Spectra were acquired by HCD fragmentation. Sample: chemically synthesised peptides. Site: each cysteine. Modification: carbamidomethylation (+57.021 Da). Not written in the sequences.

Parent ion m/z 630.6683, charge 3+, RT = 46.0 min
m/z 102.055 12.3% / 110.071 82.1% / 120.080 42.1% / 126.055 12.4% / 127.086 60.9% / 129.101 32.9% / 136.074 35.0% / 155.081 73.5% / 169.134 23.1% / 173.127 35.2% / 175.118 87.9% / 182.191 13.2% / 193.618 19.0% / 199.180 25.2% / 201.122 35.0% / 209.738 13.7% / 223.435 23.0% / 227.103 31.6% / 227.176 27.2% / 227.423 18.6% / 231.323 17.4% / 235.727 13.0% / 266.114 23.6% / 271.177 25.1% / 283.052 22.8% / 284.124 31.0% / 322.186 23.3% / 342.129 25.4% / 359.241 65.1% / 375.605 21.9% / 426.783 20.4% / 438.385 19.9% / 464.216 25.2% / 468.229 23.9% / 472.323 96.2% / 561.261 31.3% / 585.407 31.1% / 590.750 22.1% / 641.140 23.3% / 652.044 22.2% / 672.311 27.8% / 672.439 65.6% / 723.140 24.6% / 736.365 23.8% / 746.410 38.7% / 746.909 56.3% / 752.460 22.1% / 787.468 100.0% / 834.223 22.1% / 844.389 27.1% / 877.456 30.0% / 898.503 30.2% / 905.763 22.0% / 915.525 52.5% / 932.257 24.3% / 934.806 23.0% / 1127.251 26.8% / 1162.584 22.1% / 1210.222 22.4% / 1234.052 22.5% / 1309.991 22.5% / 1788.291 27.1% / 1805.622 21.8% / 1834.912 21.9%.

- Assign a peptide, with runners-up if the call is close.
  GPEPPPTGELQDSILALR
Confidence: 99%
Also possible: -

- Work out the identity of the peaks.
  - y_1, 175.12
- y_3, 359.24
- y_4, 472.32
- y_5, 585.41
- y_6, 672.44
- y_7, 787.47
- y_8, 915.53
- b_2, 155.08
- b_3, 284.12
- y_2-17, 271.18
- y_8-17, 898.50
- y_14-18^2+, 746.41
- y_14-17^2+, 746.91
- b_3-18, 266.11
- b_9-18, 844.39
- a_2, 127.09
- internal SI-28, 173.13
- internal IL-28, 199.18
- internal SI, 201.12
- internal PE, 227.10
- internal IL, 227.18
- immonium E, 102.06

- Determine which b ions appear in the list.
  b2 and b3.